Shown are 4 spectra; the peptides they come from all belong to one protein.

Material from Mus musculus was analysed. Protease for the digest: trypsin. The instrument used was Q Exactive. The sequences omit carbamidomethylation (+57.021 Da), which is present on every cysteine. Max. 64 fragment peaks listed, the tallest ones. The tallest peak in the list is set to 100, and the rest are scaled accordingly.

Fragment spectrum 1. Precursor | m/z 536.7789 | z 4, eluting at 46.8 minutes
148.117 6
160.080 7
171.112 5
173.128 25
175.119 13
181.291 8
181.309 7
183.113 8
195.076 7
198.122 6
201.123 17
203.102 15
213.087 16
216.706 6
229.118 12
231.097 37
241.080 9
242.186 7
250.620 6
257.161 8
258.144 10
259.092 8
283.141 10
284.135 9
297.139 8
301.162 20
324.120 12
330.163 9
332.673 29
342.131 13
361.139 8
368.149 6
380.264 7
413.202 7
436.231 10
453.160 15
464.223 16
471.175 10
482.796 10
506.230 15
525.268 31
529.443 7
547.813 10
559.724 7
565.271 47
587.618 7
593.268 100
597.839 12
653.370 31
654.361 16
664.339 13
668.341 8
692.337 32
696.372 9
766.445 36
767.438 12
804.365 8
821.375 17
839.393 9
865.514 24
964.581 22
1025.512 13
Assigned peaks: 525.268 y4; 653.370 y5 +K; 766.445 y6 +I; 865.514 y7 +V; 964.581 y8 +V; 482.796 y8²⁺; 597.839 y10²⁺ +TE; 301.162 b3 +SGR; 464.223 b4 +Y; 593.268 b5 +E; 297.139 b5²⁺; 692.337 b6 +V; 821.375 b7 +E; 257.161 y2-H2O; 258.144 y2-NH3; 284.135 b3-NH3; 436.231 a4; 565.271 a5; 664.339 a6; 201.123 int EV-CO; 203.102 int ET-CO; 213.087 int ET-H2O; 229.118 int EV; 231.097 int ET; 241.080 int EE-H2O; 242.186 int IK; 259.092 int EE; 330.163 int TEV
Assignment: SGRYEVEETEVVIKSYQK
Confidence in the match: 99%

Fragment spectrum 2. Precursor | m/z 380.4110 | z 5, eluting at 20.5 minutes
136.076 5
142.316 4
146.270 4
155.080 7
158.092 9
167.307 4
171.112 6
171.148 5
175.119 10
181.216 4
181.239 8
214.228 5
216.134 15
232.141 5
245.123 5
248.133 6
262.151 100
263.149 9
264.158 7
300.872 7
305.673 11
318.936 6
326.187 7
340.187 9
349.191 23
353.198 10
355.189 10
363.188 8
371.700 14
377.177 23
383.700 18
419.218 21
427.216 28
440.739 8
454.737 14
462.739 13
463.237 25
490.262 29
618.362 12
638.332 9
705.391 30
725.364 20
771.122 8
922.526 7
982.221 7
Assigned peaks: 175.119 y1 +R; 262.151 y2 +S; 377.177 y3 +D; 490.262 y4 +I; 618.362 y5 +K; 705.391 y6 +S; 353.198 y6²⁺; 725.364 b7; 363.188 b7²⁺; 427.216 b8²⁺ +Q; 462.739 b9²⁺ +A; 158.092 y1-NH3; 245.123 y2-NH3; 216.134 a3; 171.112 int AV
Assignment: SGVRSTHQAAVVSKIDSR
Confidence in the match: 99%

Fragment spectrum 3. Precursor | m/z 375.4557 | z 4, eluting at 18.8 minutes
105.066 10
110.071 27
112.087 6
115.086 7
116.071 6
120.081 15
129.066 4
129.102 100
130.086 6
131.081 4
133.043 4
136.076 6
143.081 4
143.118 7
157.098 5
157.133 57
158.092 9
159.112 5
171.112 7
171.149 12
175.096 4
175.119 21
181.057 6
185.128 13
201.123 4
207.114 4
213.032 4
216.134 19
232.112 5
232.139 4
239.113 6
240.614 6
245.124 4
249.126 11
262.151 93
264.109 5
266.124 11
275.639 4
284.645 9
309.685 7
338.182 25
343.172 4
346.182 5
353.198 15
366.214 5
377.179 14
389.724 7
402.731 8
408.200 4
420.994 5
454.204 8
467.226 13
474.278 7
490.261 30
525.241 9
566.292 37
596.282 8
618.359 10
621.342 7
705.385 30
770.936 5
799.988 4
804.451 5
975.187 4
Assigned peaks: 175.119 y1 +R; 262.151 y2 +S; 377.179 y3 +D; 490.261 y4 +I; 618.359 y5 +K; 309.685 y5²⁺; 705.385 y6 +S; 353.198 y6²⁺; 804.451 y7 +V; 402.731 y7²⁺; 454.204 b4; 525.241 b5 +A; 596.282 b6 +A; 158.092 y1-NH3; 245.124 y2-NH3; 408.200 int HQAA; 110.071 immonium H; 112.087 immonium R-NH3
Assignment: STHQAAVVSKIDSR
Confidence in the match: 99%

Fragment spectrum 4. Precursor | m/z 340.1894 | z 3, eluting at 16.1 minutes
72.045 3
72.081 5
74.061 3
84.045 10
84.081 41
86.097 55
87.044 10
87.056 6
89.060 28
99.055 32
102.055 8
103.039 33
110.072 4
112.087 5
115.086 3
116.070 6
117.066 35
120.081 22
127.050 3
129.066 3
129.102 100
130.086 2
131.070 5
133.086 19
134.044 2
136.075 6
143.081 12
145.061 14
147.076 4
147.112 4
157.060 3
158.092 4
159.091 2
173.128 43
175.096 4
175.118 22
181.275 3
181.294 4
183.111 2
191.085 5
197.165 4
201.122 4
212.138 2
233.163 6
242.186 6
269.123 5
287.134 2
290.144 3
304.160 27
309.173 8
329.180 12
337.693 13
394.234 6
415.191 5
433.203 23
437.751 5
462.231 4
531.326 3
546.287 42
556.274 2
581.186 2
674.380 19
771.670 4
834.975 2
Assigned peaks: 175.118 y1 +R; 304.160 y2 +E; 433.203 y3 +E; 546.287 y4 +I; 674.380 y5 +K; 337.693 y5²⁺; 394.234 y6²⁺ +L; 437.751 y7²⁺ +S; 145.061 b2 +GS; 158.092 y1-NH3; 287.134 y2-NH3; 415.191 y3-H2O; 329.180 y5-NH3²⁺; 127.050 b2-H2O; 117.066 a2; 84.045 immonium E-H2O; 84.081 immonium K-NH3; 86.097 immonium L/I; 102.055 immonium E; 112.087 immonium R-NH3
Assignment: GSSLKIEER
Confidence in the match: 99%

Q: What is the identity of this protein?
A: Caldesmon 1 (Cald1, E9QA15).

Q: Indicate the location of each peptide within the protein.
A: SGRYEVEETEVVIKSYQK (157-174), GSSLKIEER (617-625), SGVRSTHQAAVVSKIDSR (636-653), STHQAAVVSKIDSR (640-653).

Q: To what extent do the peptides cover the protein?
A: A total of 45 of 768 residues (6%).